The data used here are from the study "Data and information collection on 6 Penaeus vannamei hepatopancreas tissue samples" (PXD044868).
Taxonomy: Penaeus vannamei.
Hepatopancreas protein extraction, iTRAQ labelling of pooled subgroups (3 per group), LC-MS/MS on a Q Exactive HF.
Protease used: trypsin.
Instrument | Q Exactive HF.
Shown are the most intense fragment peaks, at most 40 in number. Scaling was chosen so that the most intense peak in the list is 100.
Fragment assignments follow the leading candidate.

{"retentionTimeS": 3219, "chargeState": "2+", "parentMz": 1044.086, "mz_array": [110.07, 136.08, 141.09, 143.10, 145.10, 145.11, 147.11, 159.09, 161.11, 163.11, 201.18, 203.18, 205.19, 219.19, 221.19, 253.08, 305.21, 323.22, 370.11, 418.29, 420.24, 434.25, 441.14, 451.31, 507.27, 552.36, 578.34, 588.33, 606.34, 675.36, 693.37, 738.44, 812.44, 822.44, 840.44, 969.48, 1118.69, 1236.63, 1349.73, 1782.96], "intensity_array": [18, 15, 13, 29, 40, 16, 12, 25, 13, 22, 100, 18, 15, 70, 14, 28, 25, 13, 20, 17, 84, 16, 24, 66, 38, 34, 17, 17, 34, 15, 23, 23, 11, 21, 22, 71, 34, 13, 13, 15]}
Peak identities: b1 = 420.24, b6 = 969.48, y1 = 451.31, b2 = 507.27, b3 = 606.34, y2 = 552.36, y7 = 1118.69, immonium W = 159.09, b4 = 693.37, y3 = 738.44, b5 = 840.44, b5-H2O = 822.44, b3-H2O = 588.33, a3 = 578.34, b4-H2O = 675.36, b9 = 1236.63, b10 = 1349.73, a5 = 812.44
Assignment: [+304.2054]-DSVSFEPLGLWTK[+304.2054]
Certainty: confident
Close rivals: none
Modified residues: an iTRAQ 8-plex tag on the N-terminus and an iTRAQ 8-plex tag on K13; Chemical formula: C83[13C]14H151N21[15N]2O27; Share of listed intensity explained: 50%; Bonds covered: 10 of 12; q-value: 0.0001; Observed mass: 2086.157 Da